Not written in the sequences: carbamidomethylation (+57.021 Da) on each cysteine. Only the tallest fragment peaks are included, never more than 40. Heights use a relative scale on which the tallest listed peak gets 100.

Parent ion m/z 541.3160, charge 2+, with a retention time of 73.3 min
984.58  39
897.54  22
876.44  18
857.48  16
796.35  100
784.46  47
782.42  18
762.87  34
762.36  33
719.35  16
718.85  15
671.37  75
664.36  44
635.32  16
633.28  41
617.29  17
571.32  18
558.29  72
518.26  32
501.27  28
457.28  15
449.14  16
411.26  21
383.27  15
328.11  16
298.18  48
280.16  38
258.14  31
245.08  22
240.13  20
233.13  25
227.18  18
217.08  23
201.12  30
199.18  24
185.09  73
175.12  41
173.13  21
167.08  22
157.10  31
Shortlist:
1. PSIILGPEQK (0.99)
Monoisotopic mass: 1080.6179 Da; Precursor error: -0.4 ppm; Explained intensity: 52%; Cleavages seen: 6 of 9; Taxon: Aquifex aeolicus; Precursor neutral mass: 1080.617 Da; Order taken from the database: P7-K10
Assigned peaks: 157.10 a2+, 167.08 b2-H2O+, 173.13 int SI-CO, 185.09 b2+, 199.18 int II-CO, 201.12 int SI, 227.18 int II, 258.14 y2-NH3+, 280.16 b3-H2O+, 298.18 b3+, 383.27 a4+, 411.26 b4+, 501.27 y4+, 558.29 y5+, 671.37 y6+, 784.46 y7+, 897.54 y8+, 984.58 y9+

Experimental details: The material is from Aquifex aeolicus. Sample conditions: strain: VF5; material: cells; medium: SME mineral medium with thiosulfate under H2/CO2; time: late exponential phase; extract: total protein extract (5% SDS), S-Trap digestion. The digesting enzyme was trypsin. Setup: Q Exactive, HCD.